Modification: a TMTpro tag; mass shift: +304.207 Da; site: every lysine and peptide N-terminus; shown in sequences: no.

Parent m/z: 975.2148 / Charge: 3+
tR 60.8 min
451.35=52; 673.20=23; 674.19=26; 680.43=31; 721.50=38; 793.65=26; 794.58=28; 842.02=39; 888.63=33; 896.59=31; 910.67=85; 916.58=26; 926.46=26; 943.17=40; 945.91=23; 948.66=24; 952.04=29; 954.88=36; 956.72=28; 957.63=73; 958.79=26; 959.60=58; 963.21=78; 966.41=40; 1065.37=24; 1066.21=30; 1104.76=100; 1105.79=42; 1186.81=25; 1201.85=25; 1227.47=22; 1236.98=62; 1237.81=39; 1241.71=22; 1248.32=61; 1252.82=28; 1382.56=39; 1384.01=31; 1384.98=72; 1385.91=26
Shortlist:
* DGNVLLHEMQIQHPTASLIAK	very likely, 90%
Chemical formula: C117[13C]14H217N31[15N]4O37S | Calculated mass: 2922.6246 Da | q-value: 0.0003 | Protein's organism: Homo sapiens | Measured neutral mass: 2922.623 Da | Residues whose order the peaks leave open: G2-L6, H7-Q10, I11-Q12, P14-I19
Peak annotations:
451.35  y(1)
721.50  b(10)^2
842.02  b(12)^2
910.67  b(13)^2
916.58  b(6)
1104.76  y(8)
1105.79  y(8) iso1
1201.85  b(19)^2
1236.98  b(20)^2
1241.71  y(9)
1252.82  y(20)^2

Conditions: Sample source (organism): Homo sapiens. Conditions of this sample: strain: HEK293T; material: cultured cells; extract: AHA-labelled newly synthesized proteins, streptavidin enrichment. Protease used: trypsin. Fragmentation by CID; spectra measured on Orbitrap Fusion Lumos. Fragment tolerance: 0.5 m/z.